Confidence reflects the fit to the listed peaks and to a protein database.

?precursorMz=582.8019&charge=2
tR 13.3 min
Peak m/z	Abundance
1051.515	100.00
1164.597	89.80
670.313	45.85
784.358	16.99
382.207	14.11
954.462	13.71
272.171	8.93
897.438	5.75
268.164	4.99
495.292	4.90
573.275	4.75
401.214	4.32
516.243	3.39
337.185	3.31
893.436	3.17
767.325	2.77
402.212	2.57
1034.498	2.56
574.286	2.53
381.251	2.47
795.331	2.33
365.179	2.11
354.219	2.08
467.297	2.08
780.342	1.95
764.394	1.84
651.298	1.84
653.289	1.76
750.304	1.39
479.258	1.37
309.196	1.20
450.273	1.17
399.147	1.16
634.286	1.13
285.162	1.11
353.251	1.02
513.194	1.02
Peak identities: y(2) 272.171 | y(3) 401.214 | y(4) 516.243 | y(6) 670.313 | y(7) 784.358 | y(8) 897.438 | y(9) 954.462 | y(10) 1051.515 | b(3) 268.164 | b(4) 381.251 | b(5) 495.292 | b(8) 764.394 | b(9) 893.436 | y(6)-NH3 653.289 | y(7)-NH3 767.325 | y(10)-NH3 1034.498 | a(5) 467.297 | prec-NH3++ 574.286 | prec 1164.597 | internal PGLN 382.207 | internal PGDE 399.147 | internal PGLNP 479.258
Call: IPGLNPGDEPR
Confidence: confident
Theoretical neutral mass: 1163.5935 Da
Precursor mass error: -3.6 ppm
Explained intensity: 92%
Bonds covered: 8 of 10
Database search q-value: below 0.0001
Organism: Saccharomyces cerevisiae
Residues whose order the peaks leave open: P6-G7, P10-R11

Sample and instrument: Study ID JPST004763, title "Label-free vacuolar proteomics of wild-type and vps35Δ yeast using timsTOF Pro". The sample was taken from Saccharomyces cerevisiae. Experimental condition: strain: BY4741; material: isolated vacuoles; genotype: vps35 deletion; time: stationary phase. The sample was digested using trypsin. Mass spectrometer used: timsTOF Pro.